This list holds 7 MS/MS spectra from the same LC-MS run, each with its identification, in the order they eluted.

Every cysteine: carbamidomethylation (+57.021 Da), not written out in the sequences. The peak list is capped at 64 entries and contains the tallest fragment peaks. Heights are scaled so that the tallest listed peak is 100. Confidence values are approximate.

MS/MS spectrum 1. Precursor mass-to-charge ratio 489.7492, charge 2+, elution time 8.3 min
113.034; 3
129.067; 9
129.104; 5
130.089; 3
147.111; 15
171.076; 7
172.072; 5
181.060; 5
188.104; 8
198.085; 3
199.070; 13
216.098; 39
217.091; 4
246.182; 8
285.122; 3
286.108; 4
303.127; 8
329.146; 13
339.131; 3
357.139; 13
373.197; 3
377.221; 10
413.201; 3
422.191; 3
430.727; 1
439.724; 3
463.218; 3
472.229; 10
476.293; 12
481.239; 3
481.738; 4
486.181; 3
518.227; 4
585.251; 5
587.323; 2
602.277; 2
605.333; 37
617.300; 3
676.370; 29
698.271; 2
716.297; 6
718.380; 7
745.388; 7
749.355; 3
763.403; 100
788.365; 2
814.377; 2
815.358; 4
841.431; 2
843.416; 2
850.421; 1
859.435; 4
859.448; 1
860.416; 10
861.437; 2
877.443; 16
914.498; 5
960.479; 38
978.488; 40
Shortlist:
  TNSAEVMVK (0.99)
Error: -1.4 ppm; Matched intensity: 74%; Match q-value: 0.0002; Order not shown by the fragments: none
Ions assigned: y7 = 763.403, parent = 978.488, b2 = 216.098, y5 = 605.333, y6 = 676.370, y8 = 877.443, y1 = 147.111, b4-NH3 = 357.139, b2-NH3 = 199.070, y4 = 476.293, y8-NH3 = 860.416, y3 = 377.221, a2 = 188.104, b3 = 303.127, y2 = 246.182, y7-H2O = 745.388, b7-NH3 = 716.297, b6-NH3 = 585.251, y1-H2O = 129.104, y8-H2O = 859.435, b8-NH3 = 815.358, b3-NH3 = 286.108, parent-NH3²⁺ = 481.239, y1-NH3 = 130.089, b5-NH3 = 486.181, b2-H2O = 198.085, b3-H2O = 285.122, y7-H2O²⁺ = 373.197, y5-H2O = 587.323, b6 = 602.277, b8-H2O = 814.377

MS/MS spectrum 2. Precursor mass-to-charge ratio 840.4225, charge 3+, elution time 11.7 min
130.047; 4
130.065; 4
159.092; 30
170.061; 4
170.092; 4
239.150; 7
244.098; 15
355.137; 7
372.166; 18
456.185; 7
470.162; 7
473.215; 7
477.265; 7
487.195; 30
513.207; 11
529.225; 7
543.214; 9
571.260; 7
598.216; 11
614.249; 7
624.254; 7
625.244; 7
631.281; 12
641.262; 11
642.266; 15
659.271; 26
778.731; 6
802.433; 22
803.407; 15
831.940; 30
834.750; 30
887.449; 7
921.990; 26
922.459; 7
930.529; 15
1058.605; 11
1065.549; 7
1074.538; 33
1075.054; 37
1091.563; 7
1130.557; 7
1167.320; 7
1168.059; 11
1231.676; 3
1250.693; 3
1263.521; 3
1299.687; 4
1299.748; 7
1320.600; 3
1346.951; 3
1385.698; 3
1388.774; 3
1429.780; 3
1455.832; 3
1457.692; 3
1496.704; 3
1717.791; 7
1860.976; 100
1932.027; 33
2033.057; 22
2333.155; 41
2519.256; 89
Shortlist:
  WGQDTAPTPHEQLQKPVETTQK (0.90)
Error: +0.2 ppm; Matched intensity: 67%; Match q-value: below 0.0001; Order not shown by the fragments: G2-Q3, P7-T8, P9-E11, Q12-Q14, P16-E18, T19-K22
Ions assigned: y16 = 1860.976, parent = 2519.256, y21 = 2333.155, y19²⁺ = 1074.538, y17 = 1932.027, imm. W = 159.092, b4 = 487.195, y14²⁺ = 831.940, parent-NH3³⁺ = 834.750, b6 = 659.271, y16-H2O²⁺ = 921.990, y7 = 802.433, y18 = 2033.057, b3 = 372.166, y8 = 930.529, a6 = 631.281, b6-H2O = 641.262, b3-NH3 = 355.137, b4-NH3 = 470.162, y4 = 477.265, y19-H2O²⁺ = 1065.549, y11 = 1299.748

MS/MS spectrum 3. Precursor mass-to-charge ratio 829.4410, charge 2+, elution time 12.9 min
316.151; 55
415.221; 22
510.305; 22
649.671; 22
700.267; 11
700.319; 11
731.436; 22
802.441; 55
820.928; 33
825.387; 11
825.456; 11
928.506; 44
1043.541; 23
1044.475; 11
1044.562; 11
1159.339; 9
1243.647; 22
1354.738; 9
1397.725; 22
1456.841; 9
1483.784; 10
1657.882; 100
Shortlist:
  SDLVTVDPNATGKVNK (0.90)
Error: -0.5 ppm; Matched intensity: 40%; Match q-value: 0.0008; Order not shown by the fragments: S1-L3, T5-V6, P8-V14, N15-K16
Ions assigned: b3 = 316.151, y9 = 928.506, parent-NH3²⁺ = 820.928, y10 = 1043.541, b4 = 415.221, y12 = 1243.647, b14 = 1397.725

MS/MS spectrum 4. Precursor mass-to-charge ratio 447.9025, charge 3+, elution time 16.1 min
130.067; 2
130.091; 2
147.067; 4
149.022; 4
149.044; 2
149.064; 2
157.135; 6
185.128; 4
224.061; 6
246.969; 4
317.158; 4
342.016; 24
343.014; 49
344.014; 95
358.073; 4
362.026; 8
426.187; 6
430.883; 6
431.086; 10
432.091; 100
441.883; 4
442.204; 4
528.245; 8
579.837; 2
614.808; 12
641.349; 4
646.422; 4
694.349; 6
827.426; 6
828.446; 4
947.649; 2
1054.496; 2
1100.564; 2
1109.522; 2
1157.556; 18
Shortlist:
  LAGSSVWLESHR (0.90)
Error: +1.5 ppm; Matched intensity: 14%; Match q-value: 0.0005; Order not shown by the fragments: S4-V6, E9-R12
Ions assigned: y10 = 1157.556, y11²⁺ = 614.808, y4 = 528.245, a2 = 157.135, y6 = 827.426, y5 = 641.349, b2 = 185.128, y9 = 1100.564

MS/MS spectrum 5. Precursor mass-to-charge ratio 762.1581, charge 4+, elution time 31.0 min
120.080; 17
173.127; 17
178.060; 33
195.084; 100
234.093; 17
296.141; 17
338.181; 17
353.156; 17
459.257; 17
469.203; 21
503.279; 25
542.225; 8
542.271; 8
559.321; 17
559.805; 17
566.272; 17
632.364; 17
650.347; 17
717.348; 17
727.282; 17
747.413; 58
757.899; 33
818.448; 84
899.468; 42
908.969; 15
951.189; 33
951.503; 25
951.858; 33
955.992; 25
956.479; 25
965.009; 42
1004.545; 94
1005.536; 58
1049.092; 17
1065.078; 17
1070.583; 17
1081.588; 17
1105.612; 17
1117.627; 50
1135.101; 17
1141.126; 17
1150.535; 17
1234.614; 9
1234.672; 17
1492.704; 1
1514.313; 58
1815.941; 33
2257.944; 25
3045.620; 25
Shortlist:
  GHTGNVLSAIFHPQQDLIISVADDKTIR (0.90)
Error: -0.3 ppm; Matched intensity: 62%; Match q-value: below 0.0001; Order not shown by the fragments: G1-H2, N5-V6, L7-F11, P13-L17, D24-R28
Ions assigned: b2 = 195.084, y9 = 1004.545, y7 = 818.448, y6 = 747.413, y10 = 1117.627, b17-H2O²⁺ = 899.468, b18²⁺ = 965.009, parent-NH3⁴⁺ = 757.899, y26³⁺ = 951.189, b17 = 1815.941, b18-H2O²⁺ = 955.992, b18-NH3²⁺ = 956.479, parent = 3045.620, imm. F = 120.080, b3 = 296.141, b4 = 353.156, y8²⁺ = 459.257, y10²⁺ = 559.321, b6 = 566.272, y5 = 632.364, y17³⁺ = 650.347, b20²⁺ = 1065.078, b21-H2O²⁺ = 1105.612, b22-H2O²⁺ = 1141.126, b12 = 1234.614

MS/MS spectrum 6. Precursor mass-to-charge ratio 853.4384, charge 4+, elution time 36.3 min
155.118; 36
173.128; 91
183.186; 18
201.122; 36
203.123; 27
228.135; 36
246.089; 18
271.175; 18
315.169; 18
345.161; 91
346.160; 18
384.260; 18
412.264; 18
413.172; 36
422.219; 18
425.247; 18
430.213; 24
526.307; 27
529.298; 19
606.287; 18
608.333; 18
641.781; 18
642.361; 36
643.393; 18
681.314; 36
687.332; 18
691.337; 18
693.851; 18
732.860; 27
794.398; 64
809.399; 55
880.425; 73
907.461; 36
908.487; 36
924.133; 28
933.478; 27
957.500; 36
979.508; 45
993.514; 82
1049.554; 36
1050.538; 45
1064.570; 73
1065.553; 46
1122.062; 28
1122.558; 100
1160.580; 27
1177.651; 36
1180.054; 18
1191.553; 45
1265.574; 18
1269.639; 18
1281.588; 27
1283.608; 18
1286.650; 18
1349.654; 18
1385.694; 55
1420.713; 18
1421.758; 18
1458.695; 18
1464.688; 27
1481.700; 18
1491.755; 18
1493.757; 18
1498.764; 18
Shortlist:
  VMNLAIPTSSKLDDIYASADQLAIANYFTHK (0.90)
Error: +0.5 ppm; Matched intensity: 26%; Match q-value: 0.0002; Order not shown by the fragments: V1-N3, L4-I6, P7-S18, D20-Q21, N26-K31
Ions assigned: b3 = 345.161, y8 = 993.514, y7 = 880.425, y9 = 1064.570, y6 = 809.399, b6 = 642.361, y10 = 1177.651, a2 = 203.123, internal-MNLA = 430.213, y12 = 1420.713, y13 = 1491.755

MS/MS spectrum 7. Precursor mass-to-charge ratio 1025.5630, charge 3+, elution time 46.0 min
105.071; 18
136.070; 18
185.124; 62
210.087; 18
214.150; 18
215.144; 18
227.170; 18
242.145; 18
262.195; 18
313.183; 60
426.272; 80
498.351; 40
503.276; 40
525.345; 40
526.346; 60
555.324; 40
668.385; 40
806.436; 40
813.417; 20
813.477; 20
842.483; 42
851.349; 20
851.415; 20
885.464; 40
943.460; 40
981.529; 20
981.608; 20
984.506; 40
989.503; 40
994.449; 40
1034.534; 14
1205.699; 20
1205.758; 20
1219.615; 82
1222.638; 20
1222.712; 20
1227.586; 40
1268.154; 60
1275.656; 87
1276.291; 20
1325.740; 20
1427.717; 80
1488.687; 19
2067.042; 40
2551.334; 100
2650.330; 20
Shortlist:
  IAQLVLEQIINAEIVSITHEELDQTVR (0.90)
Error: +0.4 ppm; Matched intensity: 28%; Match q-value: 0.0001; Order not shown by the fragments: I1-Q3, L6-I9, I10-V15, S16-I17, T18-H19, E20-R27
Ions assigned: y22²⁺ = 1275.656, b4 = 426.272, y12 = 1427.717, b3 = 313.183, b5 = 525.345, y8 = 989.503, y10 = 1227.586, y18 = 2067.042

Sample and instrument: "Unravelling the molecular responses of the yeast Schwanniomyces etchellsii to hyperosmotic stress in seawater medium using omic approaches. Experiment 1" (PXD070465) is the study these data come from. Sample conditions: organism: Schwanniomyces etchellsii; strain: CECT 11406; material: yeast cells. Proteolysis was carried out with trypsin. Instrument | TripleTOF 6600+.